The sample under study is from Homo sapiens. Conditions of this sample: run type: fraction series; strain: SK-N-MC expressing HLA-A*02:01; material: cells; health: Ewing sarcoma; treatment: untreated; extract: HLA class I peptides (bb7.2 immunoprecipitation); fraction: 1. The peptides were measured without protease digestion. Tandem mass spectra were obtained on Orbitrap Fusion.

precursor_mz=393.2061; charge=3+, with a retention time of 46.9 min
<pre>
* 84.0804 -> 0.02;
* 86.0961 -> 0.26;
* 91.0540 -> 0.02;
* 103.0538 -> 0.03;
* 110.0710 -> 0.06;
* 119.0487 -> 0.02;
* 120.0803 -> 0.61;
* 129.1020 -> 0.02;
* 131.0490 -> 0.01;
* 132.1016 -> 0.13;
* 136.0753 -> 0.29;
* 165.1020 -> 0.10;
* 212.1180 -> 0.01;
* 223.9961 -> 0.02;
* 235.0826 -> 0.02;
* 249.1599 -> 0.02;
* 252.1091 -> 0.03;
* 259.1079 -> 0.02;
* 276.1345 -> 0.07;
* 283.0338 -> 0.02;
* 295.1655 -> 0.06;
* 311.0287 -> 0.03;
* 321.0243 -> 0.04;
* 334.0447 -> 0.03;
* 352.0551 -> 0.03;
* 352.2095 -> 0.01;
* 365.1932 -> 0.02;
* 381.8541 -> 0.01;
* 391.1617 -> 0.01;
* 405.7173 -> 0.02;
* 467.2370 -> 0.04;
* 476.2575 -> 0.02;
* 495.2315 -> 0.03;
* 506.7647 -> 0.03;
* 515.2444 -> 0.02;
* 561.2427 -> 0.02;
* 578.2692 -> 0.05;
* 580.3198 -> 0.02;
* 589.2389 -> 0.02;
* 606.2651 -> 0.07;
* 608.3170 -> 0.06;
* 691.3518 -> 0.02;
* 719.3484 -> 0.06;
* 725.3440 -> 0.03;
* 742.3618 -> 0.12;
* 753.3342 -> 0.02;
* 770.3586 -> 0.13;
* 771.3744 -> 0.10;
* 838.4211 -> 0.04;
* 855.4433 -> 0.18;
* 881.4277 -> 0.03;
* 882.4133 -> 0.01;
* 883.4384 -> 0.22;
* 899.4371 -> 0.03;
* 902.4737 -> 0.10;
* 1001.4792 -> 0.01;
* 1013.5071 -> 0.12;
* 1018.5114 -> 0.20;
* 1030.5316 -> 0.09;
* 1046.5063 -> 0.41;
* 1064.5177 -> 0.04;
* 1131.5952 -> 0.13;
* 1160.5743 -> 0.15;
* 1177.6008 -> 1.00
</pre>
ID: FQDKNHLYL
Assignment confidence: confident, 99%
Lower-ranked matches: nothing close
Intensity explained: 75%
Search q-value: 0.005
Protein match: Citron Rho-interacting kinase (CIT, O14578)
Species: Homo sapiens
Assignments: y1 = 132.10; y2 = 295.17; y7 = 902.47; y8 = 1030.53; b2 = 276.13; b3 = 391.16; b6 = 770.36; b7 = 883.44; b8 = 1046.51; y8-NH3 = 1013.51; y8-H2O^2 = 506.76; b2-NH3 = 259.11; b6-NH3 = 753.33; b8-NH3^2 = 515.24; a6 = 742.36; a7 = 855.44; a8 = 1018.51; precursor = 1177.60; int. NH = 252.11; int. NHL = 365.19; int. DKNH = 495.23; Imm-K-NH3 = 84.08; Imm-L/I = 86.10; Imm-H = 110.07; Imm-F = 120.08; Imm-Y = 136.08